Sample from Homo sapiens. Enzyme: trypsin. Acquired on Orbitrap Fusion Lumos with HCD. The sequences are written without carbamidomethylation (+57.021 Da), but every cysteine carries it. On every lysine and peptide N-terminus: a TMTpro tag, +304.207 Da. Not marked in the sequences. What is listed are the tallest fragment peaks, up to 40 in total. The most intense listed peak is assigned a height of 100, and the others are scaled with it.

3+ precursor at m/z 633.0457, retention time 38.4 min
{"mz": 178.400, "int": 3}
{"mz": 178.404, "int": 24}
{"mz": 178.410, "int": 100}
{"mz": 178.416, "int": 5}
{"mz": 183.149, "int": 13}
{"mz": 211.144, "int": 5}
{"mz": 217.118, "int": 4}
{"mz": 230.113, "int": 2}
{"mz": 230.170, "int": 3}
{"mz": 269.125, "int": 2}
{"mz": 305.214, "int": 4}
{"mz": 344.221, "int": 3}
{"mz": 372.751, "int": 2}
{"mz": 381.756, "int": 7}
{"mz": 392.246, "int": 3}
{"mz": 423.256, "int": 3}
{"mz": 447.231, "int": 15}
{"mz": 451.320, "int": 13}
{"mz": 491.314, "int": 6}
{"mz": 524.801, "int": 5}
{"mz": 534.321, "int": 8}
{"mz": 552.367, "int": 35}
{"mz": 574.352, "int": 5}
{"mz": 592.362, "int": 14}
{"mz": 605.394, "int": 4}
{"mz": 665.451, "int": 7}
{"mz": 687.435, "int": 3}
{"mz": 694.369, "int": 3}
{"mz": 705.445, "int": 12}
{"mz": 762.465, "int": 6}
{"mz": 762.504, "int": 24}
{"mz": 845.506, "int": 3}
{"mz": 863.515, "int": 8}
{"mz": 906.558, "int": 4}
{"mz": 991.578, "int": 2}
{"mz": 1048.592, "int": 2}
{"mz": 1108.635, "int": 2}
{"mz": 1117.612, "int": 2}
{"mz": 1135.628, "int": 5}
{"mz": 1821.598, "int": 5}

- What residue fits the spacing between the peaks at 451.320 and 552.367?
  A residue mass of 101.048, that of threonine (T), matches the observed gap of 101.047.

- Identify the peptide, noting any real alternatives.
  SVTLGTQGSPITK
Probability correct: 0.99

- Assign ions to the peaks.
  552.367: y2+
762.504: y4+
592.362: b3+
183.149: internal-PI-CO
451.320: y1+
705.445: b4+
863.515: b6+
381.756: y4++
665.451: y3+
491.314: b2+
762.465: b5+
574.352: b3-H2O+
1135.628: b9+
211.144: internal-PI
305.214: whole tag
906.558: y6+
392.246: b1+
845.506: b6-H2O+
687.435: b4-H2O+
372.751: y4-H2O++
1117.612: b9-H2O+
230.113: internal-TQ
991.578: b7+
1048.592: b8+

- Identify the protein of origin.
  Rho guanine nucleotide exchange factor 17 (ARHGEF17, Q96PE2), residues 1811 to 1823.

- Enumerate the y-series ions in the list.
  y1, y2, y3, y4 and y6.

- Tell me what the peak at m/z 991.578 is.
  It is b7+ at m/z 991.578: the first 7 residues (SVTLGTQ), charge 1+.